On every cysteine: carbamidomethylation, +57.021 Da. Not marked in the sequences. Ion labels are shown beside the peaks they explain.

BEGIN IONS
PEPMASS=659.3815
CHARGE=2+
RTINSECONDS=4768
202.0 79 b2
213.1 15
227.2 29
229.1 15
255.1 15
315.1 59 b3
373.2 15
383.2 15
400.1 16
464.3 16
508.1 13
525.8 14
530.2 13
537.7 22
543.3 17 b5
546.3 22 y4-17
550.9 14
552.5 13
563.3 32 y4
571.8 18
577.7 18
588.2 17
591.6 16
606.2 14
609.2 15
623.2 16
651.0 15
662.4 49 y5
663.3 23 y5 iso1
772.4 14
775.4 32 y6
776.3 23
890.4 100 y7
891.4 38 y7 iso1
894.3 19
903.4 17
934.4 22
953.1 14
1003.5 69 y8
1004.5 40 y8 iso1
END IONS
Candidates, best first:
1) SNILDIVQIFR - 99%
Modified residues: none
Calculated monoisotopic mass: 1316.7452 Da
Precursor mass error: +2.4 ppm
Matched intensity: 55%
Observed mass: 1316.748 Da
Order not fixed by the main ion series: S1-N2, Q8-R11

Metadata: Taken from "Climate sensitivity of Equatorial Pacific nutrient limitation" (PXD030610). Digested with trypsin. The peptides were measured on Orbitrap Fusion. MS2 resolution: low (0.5 m/z tolerance).